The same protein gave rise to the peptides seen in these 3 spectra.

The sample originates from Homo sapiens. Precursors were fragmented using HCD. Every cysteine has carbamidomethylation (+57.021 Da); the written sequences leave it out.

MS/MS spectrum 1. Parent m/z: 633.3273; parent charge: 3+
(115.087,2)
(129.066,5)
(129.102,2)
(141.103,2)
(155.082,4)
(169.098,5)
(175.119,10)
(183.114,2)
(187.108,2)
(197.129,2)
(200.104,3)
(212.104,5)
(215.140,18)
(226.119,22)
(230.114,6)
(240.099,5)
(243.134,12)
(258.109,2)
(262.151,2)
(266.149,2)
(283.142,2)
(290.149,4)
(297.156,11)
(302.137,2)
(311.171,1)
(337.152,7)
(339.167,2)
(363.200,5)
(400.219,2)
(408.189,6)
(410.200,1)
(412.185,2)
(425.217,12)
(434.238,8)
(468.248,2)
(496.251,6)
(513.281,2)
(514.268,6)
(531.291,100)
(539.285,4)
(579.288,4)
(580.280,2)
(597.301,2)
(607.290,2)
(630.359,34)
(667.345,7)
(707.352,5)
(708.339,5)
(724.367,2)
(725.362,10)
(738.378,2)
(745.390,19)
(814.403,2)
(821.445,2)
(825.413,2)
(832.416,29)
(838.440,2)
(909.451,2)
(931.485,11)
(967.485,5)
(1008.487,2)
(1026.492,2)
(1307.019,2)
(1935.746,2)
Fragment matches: y1 at 175.12, y2 at 262.15, y3 at 363.20, y4 at 434.24, y5 at 531.29, y5++ at 266.15, y6 at 630.36, y7 at 745.39, y8 at 832.42, y9 at 931.49, b2 at 243.13, b4 at 468.25, b5 at 539.29, b6 at 667.35, b7 at 738.38, b9 at 967.49, y5-H2O at 513.28, y5-NH3 at 514.27, y8-H2O at 814.40, y14-NH3++ at 707.35, a2 at 215.14, int(PA-CO) at 141.10, int(PA) at 169.10, int(VS) at 187.11, int(VP) at 197.13, int(QA) at 200.10, int(TQ-H2O) at 212.10, int(PQ) at 226.12, int(TQ) at 230.11, int(PQA) at 297.16, int(VSD) at 302.14, int(ATQV) at 400.22, int(PQAQ) at 425.22, int(PQAQA) at 496.25, int(PQAQAT) at 597.30
Peptide matches:
1. LEPQAQATQVSDVPATSR | very high

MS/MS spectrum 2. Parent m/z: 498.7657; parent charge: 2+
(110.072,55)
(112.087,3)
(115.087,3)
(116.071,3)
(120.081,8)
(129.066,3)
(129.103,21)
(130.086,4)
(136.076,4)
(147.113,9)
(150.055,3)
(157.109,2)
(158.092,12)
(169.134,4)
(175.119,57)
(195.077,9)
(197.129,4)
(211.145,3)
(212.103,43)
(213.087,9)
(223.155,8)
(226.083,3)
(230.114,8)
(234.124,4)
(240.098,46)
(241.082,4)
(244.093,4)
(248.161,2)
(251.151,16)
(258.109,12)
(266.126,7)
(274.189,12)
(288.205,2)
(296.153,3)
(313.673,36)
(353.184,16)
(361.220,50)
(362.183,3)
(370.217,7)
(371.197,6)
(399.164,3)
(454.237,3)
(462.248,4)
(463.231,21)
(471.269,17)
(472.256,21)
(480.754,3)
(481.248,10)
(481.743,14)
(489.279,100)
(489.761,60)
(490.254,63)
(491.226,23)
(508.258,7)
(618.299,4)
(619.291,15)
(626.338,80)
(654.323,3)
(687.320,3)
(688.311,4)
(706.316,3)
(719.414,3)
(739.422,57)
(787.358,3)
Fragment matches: y1 at 175.12, y2 at 274.19, y3 at 361.22, y4 at 489.28, y5 at 626.34, y5++ at 313.67, y6 at 739.42, y6++ at 370.22, b2 at 258.11, b3 at 371.20, b4 at 508.26, y1-H2O at 157.11, y1-NH3 at 158.09, y4-H2O at 471.27, y4-NH3 at 472.26, b2-H2O at 240.10, b2-NH3 at 241.08, b3-H2O at 353.18, b4-NH3 at 491.23, b5-H2O at 618.30, b5-NH3 at 619.29, b6-NH3 at 706.32, a2 at 230.11, precursor-H2O++ at 489.76, precursor-NH3++ at 490.25, int(LH-CO) at 223.16, int(LH) at 251.15, int(HQ) at 266.13, imm. H at 110.07, imm. R-NH3 at 112.09
Peptide matches:
1. QELHQSVR | very high

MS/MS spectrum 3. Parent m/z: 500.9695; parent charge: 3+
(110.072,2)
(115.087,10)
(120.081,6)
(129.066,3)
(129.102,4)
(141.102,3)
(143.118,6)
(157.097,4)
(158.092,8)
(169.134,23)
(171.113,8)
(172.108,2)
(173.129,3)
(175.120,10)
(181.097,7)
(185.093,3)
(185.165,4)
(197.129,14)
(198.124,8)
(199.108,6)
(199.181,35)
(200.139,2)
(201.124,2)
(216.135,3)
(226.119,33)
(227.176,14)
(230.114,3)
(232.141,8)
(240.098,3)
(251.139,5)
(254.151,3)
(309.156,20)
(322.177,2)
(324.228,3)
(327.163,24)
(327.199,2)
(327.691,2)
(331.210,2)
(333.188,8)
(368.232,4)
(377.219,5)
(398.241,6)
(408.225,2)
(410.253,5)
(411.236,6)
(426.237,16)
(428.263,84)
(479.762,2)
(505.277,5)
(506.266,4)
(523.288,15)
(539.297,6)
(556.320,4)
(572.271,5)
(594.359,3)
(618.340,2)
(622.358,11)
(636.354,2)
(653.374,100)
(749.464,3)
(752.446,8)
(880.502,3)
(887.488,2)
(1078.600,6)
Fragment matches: y1 at 175.12, y2 at 232.14, y3 at 331.21, y4 at 428.26, y5 at 556.32, y6 at 653.37, y7 at 752.45, y8 at 880.50, y10 at 1078.60, b2 at 227.18, b3 at 324.23, b7 at 749.46, y1-NH3 at 158.09, y4-H2O at 410.25, y4-NH3 at 411.24, y5-NH3 at 539.30, y6-NH3 at 636.35, a2 at 199.18, int(VG-CO) at 129.10, int(VG) at 157.10, int(PV-CO) at 169.13, int(PT-CO) at 171.11, int(PT-H2O) at 181.10, int(PV) at 197.13, int(PQ-CO) at 198.12, int(PT) at 199.11, int(PQ) at 226.12, int(TQ) at 230.11, int(PVG) at 254.15, int(VPTQ) at 426.24, int(PVPTQ) at 523.29, int(PVPTQV) at 622.36
Peptide matches:
1. LLPVPTQVPQPVGR | very high

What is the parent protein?
Coiled-coil domain-containing protein 22 (CCDC22, O60826).

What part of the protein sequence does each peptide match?
LLPVPTQVPQPVGR (189-202), LEPQAQATQVSDVPATSR (303-320), QELHQSVR (454-461).

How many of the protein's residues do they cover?
6% coverage, from 40 of 627 residues.